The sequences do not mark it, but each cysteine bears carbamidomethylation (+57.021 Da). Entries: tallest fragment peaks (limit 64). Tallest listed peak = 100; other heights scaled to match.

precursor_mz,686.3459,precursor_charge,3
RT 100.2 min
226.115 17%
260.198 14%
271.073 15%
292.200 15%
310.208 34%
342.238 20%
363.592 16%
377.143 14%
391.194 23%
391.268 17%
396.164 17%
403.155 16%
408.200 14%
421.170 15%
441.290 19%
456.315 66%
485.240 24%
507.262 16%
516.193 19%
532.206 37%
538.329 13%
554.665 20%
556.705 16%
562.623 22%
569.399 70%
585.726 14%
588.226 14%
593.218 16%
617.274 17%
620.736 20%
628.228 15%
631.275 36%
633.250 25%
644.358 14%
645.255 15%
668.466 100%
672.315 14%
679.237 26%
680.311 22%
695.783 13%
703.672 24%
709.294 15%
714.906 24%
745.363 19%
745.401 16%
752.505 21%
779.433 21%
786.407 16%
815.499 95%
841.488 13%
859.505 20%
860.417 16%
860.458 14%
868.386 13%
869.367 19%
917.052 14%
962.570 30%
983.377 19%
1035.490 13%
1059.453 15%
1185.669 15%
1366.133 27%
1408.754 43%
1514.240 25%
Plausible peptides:
1. DGFTEM(ox)LGDLFM(ox)VLPVIK (probable, 90%)
Modified residues: oxidation on M6 and oxidation on M12
Formula: C94H149N19O28S2
Theoretical neutral mass: 2056.0261 Da
Error: -5.0 ppm
Bond coverage: 8 of 17
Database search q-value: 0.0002
Neutral mass: 2056.016 Da
Stretches of unproven order: D1-T4, E5-D9, P15-V16, I17-K18
Fragment ions: 668.466 (y_6); 815.499 (y_7); 569.399 (y_5); 456.315 (y_4); 532.206 (b_5-18); 310.208 (VLP internal); 962.570 (y_8); 679.237 (b_6-18); 633.250 (b_6-64); 342.238 (y_3-17); 403.155 (b_4-18); 507.262 (LFM(ox)V internal); 745.401 (y_13-18^2); 421.170 (b_4); 260.198 (y_2); 860.458 (y_15-18^2); 538.329 (y_9^2)

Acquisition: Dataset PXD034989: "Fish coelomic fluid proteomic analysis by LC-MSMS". Digested with trypsin. For these measurements the instrument was timsTOF Pro.